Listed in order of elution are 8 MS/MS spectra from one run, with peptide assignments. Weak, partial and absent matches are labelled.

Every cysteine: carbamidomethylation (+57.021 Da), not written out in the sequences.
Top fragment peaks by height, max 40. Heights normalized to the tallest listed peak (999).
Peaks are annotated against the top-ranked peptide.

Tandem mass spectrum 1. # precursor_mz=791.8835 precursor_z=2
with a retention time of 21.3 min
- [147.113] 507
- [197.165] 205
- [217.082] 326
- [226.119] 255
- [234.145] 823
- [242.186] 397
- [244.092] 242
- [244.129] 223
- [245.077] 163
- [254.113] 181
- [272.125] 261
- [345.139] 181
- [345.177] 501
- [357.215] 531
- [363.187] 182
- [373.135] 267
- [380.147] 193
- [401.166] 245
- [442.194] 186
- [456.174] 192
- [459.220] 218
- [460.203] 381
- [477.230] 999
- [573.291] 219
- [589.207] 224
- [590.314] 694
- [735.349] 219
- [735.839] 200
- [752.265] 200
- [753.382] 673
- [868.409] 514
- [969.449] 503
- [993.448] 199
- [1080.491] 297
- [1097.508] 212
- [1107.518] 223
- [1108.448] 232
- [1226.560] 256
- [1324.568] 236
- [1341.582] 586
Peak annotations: y1 147.113, y2-H2O 242.186, a2 217.082, b3 373.135, b9 1108.448, b5 589.207, b6 752.265, b4-H2O 456.174, a3 345.139, b2 245.077
Rank 1: DEQTDYLNESKIK
Confidence: fair

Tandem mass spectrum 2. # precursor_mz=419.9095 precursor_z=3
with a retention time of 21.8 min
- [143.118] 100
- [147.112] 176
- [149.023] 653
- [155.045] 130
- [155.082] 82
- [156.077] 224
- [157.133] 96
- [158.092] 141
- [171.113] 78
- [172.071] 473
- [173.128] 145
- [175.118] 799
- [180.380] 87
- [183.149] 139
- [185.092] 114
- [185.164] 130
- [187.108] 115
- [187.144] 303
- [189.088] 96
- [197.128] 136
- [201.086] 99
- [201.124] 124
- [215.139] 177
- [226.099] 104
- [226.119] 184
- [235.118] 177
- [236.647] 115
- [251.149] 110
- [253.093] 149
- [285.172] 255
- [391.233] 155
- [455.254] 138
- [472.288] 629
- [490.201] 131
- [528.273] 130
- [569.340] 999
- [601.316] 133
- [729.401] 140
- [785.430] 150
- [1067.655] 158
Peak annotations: none made
Rank 1: not identified

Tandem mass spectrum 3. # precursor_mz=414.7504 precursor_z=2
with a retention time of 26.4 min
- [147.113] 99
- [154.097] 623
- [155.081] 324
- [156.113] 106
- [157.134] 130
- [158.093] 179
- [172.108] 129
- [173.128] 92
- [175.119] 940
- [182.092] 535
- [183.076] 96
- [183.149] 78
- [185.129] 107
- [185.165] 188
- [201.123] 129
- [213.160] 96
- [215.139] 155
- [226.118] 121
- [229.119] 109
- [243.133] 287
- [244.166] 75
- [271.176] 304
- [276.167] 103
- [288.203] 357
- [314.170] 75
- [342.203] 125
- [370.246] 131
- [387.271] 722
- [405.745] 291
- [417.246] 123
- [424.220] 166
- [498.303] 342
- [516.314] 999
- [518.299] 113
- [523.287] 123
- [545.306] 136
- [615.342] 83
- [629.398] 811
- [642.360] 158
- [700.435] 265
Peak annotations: y4 516.314, y1 175.119, y5 629.398, y3 387.271, b2-H2O 182.092, y2 288.203, y4-H2O 498.303, y2-NH3 271.176, parent-H2O++ 405.745, internal-LE 243.133, y6 700.435, internal-VI-CO 185.165, y1-NH3 158.093, b4-H2O 424.220, internal-LE-CO 215.139, y3-NH3 370.246, internal-AL-CO 157.134, internal-EV-CO 201.123, a2 172.108, internal-LEV 342.203, b5-H2O 523.287, internal-EV 229.119, internal-AL 185.129, internal-VI 213.160, b2-NH3 183.076, internal-ALE 314.170
Rank 1: QALEVIR
Confidence: firm

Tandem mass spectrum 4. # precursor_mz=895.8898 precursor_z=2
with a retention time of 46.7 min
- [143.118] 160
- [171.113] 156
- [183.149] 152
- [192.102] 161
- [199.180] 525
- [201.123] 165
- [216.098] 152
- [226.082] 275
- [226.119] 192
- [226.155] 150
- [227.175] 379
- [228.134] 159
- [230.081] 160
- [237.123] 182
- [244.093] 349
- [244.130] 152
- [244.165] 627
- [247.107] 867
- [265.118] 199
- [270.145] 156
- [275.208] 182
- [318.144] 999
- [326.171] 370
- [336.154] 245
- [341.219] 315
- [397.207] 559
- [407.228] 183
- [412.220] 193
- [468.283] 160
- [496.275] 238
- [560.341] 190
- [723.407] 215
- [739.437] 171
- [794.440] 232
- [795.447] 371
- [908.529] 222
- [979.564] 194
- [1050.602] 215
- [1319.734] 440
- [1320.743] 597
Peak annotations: y2 244.165, a2 201.123, y2-H2O 226.155
Rank 1: DLCCIMYTSGSTGTPK
Confidence: tentative

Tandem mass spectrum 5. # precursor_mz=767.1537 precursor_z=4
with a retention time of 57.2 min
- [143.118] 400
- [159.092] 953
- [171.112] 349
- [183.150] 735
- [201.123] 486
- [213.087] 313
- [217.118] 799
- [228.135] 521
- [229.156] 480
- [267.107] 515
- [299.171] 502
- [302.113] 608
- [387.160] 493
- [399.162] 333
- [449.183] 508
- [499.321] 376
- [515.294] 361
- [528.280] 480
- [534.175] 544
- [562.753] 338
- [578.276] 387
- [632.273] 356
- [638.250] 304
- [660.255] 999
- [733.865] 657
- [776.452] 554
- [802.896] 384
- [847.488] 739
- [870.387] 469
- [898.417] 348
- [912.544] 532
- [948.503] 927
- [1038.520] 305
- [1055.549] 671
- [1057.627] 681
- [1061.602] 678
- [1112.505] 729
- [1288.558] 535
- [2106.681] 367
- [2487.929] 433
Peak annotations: y18-H2O++ 948.503, y2-NH3 217.118, y9 847.488, y11 1057.627, b9 1055.549, b13++ 733.865, y8 776.452, b9++ 528.280, b15+++ 578.276, b9-NH3 1038.520
Rank 1: KADEILRNDPEANHEYLPIAGLASLTSK
Confidence: tentative

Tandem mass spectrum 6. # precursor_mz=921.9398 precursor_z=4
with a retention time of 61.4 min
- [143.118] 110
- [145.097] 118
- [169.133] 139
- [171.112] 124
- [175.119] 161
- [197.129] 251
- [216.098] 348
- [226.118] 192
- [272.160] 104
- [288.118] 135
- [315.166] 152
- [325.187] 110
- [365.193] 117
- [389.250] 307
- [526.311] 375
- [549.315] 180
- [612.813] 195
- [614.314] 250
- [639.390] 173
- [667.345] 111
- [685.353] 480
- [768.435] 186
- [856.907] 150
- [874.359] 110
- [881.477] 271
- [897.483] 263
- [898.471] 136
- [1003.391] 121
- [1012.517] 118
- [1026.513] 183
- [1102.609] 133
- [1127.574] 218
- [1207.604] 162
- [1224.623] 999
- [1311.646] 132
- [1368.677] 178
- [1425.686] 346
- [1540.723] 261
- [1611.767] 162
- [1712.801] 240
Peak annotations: none made
Rank 1: none found

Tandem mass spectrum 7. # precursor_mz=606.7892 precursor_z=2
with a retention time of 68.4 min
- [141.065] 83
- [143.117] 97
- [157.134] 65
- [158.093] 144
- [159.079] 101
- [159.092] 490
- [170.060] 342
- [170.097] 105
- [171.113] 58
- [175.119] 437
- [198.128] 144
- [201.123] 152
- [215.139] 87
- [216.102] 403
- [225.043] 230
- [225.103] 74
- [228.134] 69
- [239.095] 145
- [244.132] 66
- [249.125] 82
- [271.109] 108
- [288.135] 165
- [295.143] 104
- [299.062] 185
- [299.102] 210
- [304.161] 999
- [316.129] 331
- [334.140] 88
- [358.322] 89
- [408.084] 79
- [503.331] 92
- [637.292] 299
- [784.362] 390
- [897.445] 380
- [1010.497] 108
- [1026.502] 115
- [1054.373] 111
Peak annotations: immonium W 159.092, y1 175.119, y7 897.445, b2 316.129, a2 288.135, y1-NH3 158.093, y8 1026.502
Rank 1: WEM[Oxidation]EYALVR
Confidence: fair

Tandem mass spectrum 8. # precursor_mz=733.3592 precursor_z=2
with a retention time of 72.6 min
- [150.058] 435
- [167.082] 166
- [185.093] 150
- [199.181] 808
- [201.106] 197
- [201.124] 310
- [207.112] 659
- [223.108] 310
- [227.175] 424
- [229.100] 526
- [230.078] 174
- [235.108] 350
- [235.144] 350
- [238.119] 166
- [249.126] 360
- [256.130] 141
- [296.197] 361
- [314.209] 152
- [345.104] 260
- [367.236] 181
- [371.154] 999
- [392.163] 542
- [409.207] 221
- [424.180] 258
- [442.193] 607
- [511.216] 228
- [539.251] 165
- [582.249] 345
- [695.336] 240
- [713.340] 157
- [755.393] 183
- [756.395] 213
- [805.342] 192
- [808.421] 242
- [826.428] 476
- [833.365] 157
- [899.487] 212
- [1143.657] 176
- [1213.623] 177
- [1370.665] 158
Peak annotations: none made
Rank 1: none found

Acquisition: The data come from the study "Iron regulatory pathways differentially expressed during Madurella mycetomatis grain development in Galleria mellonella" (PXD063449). Organism: Madurella mycetomatis. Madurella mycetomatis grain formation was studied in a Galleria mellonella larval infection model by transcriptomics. Mycelia grown 7 days in iron-deplete medium, ground in liquid nitrogen, SDS lysis, FASP tryptic digest; 250 ng peptides on Dionex RSLCnano with Q Exactive, 2 h 13 min gradient, Top15 DDA; Proteome Discoverer search. Experimental condition: strain: MM55; material: mycelia; treatment: iron limitation; time: 7 days; medium: iron-deplete yeast nitrogen base with glucose and glutamine, pH 6.5; extract: SDS lysate, FASP tryptic digest. Proteolysis: trypsin. Instrument and fragmentation method: Q Exactive, HCD.